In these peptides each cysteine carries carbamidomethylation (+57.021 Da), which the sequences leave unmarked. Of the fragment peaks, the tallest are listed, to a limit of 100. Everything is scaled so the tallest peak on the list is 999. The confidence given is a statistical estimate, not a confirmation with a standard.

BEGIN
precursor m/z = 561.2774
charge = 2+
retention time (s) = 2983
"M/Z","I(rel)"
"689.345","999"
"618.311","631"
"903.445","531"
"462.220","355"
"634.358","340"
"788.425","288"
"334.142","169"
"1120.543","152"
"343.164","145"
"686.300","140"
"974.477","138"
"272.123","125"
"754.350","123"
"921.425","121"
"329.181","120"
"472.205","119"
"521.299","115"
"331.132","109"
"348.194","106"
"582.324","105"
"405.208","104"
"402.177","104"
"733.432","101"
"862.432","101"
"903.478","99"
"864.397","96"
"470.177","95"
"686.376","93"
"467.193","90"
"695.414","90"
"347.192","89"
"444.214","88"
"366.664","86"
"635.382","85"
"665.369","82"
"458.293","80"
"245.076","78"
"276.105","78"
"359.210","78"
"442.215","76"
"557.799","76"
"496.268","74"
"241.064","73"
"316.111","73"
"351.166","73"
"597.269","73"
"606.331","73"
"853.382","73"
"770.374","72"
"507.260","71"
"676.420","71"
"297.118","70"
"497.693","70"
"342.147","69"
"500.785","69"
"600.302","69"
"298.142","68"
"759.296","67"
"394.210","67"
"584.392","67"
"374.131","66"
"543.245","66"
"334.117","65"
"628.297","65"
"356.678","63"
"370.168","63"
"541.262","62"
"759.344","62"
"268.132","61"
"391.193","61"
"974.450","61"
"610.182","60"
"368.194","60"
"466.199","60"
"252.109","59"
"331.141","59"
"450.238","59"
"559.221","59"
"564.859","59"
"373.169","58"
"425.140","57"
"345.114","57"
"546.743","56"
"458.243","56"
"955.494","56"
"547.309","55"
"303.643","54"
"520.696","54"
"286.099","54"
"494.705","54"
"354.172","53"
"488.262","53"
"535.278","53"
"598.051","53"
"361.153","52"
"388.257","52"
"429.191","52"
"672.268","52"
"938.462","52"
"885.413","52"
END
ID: FADVAGVDEAK
Estimated probability: 99%
Mods: none | Calculated mass: 1120.5401 Da | Explained intensity: 36% | From protein: Mitochondrial inner membrane m-AAA protease component yta12 (yta12, Q9HGM3) | Residues: 295-305 | Organism: Schizosaccharomyces pombe | Measured neutral mass: 1120.540 Da | Order not shown by the fragments: G6-V7, E9-K11
Fragment annotation: y3 347.192 | y4 462.220 | y6 618.311 | y7 689.345 | y8 788.425 | y9 903.445 | y10 974.477 | b3 334.142 | y3-H2O 329.181 | y4-H2O 444.214 | y6-H2O 600.302 | int(GVD) 272.123 | int(DVAG) 343.164

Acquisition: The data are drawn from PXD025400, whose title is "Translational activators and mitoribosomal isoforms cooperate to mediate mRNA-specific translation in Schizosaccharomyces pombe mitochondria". The sample was sourced from Schizosaccharomyces pombe 927. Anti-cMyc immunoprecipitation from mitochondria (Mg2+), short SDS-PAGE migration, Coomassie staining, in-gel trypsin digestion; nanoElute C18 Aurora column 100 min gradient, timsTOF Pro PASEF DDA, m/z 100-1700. Recorded for this sample: material: mitochondria; extract: anti-cMyc immunoprecipitate. The protease used was trypsin. The instrument was timsTOF Pro.